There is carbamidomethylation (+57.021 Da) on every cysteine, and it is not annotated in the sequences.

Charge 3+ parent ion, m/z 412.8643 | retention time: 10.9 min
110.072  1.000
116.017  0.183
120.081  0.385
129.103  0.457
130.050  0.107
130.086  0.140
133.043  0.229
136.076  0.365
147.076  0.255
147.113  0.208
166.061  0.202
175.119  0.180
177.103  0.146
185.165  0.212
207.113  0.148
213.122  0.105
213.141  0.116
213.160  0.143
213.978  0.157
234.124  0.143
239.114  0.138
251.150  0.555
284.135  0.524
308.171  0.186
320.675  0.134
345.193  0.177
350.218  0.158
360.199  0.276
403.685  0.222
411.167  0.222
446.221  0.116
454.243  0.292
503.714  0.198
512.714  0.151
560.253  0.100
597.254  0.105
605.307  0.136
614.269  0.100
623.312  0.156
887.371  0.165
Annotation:
y1 147.076
y2 284.135
y4 454.243
y5 614.269
y8 887.371
y9^2 512.714
b2 213.160
b3 350.218
b6 623.312
y1-NH3 130.050
y5-NH3 597.254
y9-H2O^2 503.714
y10-H2O^2 560.253
b6-H2O 605.307
a2 185.165
internal-HT 239.114
internal-IH 251.150
internal-GLH 308.171
imm(H) 110.072
imm(C(cam)) 133.043
Sequence: VIHTGDCGLHQ [very high]
PTMs: only the fixed ones
Theoretical neutral mass: 1235.5717 Da
Mass error: -0.5 ppm
Share of listed intensity explained: 55%
Bonds covered: 6 of 10
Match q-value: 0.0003

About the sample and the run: Organism: Danio rerio. Conditions of this sample: material: gastrointestinal tract. Protein cleavage by trypsin. Spectra were acquired by HCD fragmentation; the instrument was Q Exactive HF.